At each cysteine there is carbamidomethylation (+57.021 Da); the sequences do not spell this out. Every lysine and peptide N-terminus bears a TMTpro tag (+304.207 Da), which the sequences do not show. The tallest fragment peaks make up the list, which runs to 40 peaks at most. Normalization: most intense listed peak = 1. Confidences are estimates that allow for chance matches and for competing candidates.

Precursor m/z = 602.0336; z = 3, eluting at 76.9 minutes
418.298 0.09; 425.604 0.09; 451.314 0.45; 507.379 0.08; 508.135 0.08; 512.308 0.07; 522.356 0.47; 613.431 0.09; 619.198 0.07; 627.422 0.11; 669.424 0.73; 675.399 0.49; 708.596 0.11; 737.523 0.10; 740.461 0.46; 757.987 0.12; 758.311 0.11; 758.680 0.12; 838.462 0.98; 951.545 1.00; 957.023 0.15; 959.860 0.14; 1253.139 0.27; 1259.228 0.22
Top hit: IQEYIIAFAK 99%
Elemental formula: C74[13C]14H140N14[15N]4O21
Explained intensity: 71%
Bonds covered: 8 of 9
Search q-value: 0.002
Source protein: Flavin-containing monooxygenase 3 (FMO3, P31513)
What each peak is:
b1 418.298
y1 451.314
y2 522.356
y3 669.424
b3 675.399
y4 740.461
b4 838.462
b5 951.545

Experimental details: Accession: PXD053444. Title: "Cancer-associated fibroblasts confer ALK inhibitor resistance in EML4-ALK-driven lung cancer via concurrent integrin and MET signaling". organism=Homo sapiens. Urea lysis, reduction/alkylation, Lys-C digestion, TMTpro 16-plex labelling, pooling, high-pH reversed-phase fractionation into 24 concatenated fractions; nanoLC C18 120-min gradient, Q Exactive HF-X, top-20 DDA. Sample details: run type: fraction series; extract: whole proteome (no phospho-enrichment); tmt channels: vehicle (DMSO) or ALK inhibitor (AL1), monoculture or coculture with fibroblasts, 4 replicates each; fraction: 04.